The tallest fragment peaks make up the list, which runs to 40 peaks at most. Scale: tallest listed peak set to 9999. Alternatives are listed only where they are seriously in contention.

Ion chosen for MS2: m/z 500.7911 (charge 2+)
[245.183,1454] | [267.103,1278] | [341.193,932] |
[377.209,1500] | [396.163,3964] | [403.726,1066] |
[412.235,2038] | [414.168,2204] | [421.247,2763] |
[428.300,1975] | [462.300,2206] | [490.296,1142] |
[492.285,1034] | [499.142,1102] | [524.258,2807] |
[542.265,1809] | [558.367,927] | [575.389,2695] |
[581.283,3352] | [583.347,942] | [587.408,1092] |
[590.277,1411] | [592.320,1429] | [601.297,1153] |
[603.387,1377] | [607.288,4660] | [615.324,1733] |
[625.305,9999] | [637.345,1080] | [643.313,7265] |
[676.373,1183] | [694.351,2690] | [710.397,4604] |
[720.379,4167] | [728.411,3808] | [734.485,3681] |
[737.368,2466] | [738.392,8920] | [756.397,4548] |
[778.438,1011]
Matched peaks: 245.183 (y2), 587.408 (y5), 734.485 (y6), 267.103 (b2), 414.168 (b3), 542.265 (b4), 643.313 (b5), 756.397 (b6), 396.163 (b3-H2O), 524.258 (b4-H2O), 625.305 (b5-H2O), 738.392 (b6-H2O), 615.324 (a5), 728.411 (a6), 492.285 (parent-NH3++), 377.209 (internal FKT), 490.296 (internal FKTI)
Candidate: EHFKTILL
Probability correct: 0.99
Not ruled out: none in contention
PTMs: none
Formula: C48H77N11O12
Precursor error: -7.7 ppm
Cleavages seen: 5 of 7
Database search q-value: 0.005
Observed mass: 999.568 Da
Residues whose order the peaks leave open: E1-H2

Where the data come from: The biological source of the sample is Homo sapiens. Sample conditions: material: pleural effusion cells; clinical group: epithelioid malignant pleural mesothelioma; extract: HLA class I peptides (W6/32 immunoprecipitation). Enzyme: none (no digestion step). The instrument used was Bruker Daltonics timsTOF series.